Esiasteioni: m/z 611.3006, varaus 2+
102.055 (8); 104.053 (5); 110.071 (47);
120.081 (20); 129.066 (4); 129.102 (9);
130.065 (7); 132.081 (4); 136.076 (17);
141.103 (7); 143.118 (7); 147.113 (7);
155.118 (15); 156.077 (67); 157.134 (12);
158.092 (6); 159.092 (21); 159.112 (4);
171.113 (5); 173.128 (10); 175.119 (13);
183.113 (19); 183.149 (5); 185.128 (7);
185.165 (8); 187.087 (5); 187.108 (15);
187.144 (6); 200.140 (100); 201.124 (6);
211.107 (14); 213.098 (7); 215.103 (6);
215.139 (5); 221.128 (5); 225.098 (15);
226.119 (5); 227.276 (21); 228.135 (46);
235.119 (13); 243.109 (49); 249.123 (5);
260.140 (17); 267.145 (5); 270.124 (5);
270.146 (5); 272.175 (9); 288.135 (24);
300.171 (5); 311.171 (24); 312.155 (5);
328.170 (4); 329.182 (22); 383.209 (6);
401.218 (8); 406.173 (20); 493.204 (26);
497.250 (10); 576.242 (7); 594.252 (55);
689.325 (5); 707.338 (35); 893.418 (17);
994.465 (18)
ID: NLTWITSYSH
Reliability: secure, 99%
Next best: n/a
Molecular formula: C56H80N14O17
Theoretical neutral mass: 1220.5826 Da
Explained intensity: 71%
Observed mass: 1220.587 Da
Assignments: 200.140 = a2, 156.077 = y1, 594.252 = y5, 243.109 = y2, 110.071 = imm H, 228.135 = b2, 707.338 = y6, 493.204 = y4, 311.171 = b3-H2O, 288.135 = int. TW, 329.182 = b3, 159.092 = imm W, 406.173 = y3, 994.465 = y8, 136.076 = imm Y, 893.418 = y7, 260.140 = int. TW-CO, 225.098 = y2-H2O, 211.107 = b2-NH3, 497.250 = b4-H2O, 272.175 = int. WI-CO, 401.218 = int. LTW, 576.242 = y5-H2O, 187.144 = int. LT-CO, 383.209 = int. LTW-H2O, 300.171 = int. WI, 689.325 = y6-H2O, 270.124 = int. TW-H2O, 215.139 = int. LT, 312.155 = b3-NH3

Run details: The proteins underwent trypsin digestion. Fragment ions were generated by HCD.